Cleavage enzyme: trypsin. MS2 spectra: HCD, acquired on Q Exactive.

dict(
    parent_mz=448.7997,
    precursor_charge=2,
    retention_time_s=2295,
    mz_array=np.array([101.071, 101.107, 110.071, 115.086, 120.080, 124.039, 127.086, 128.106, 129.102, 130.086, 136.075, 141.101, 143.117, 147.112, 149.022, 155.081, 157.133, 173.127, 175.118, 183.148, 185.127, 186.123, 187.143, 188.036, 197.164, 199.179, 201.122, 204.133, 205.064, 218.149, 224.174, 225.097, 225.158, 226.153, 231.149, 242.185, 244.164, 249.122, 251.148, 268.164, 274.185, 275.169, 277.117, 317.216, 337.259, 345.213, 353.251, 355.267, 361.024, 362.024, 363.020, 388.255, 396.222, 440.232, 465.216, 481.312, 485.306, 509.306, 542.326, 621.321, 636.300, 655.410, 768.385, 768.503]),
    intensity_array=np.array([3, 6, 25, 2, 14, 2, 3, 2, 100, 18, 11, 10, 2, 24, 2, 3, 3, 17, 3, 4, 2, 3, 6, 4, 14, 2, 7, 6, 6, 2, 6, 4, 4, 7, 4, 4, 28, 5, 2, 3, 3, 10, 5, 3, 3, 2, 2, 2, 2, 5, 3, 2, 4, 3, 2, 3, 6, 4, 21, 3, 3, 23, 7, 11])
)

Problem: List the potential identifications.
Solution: KLIGPLGAK
Match confidence: 0.99

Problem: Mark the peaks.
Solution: a1 101.107 | y1-H2O 129.102 | y1-NH3 130.086 | y1 147.112 | y2-NH3 201.122 | y2 218.149 | b2-H2O 224.174 | b2-NH3 225.158 | b2 242.185 | IGP internal 268.164 | y3 275.169 | b3-H2O 337.259 | b3 355.267 | y4 388.255 | y5 485.306 | y6 542.326 | y7 655.410

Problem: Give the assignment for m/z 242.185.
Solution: The peak at m/z 242.185 is assigned to b2, which represents the first 2 residues (KL), charge 1+.

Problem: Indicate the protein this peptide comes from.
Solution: thioredoxin-dependent peroxiredoxin (DASC09_010640, A0AAV5QGE9, Saccharomycopsis crataegensis), residues 148 to 156.

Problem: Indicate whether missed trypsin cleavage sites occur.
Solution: Yes: after K1 (1 in all).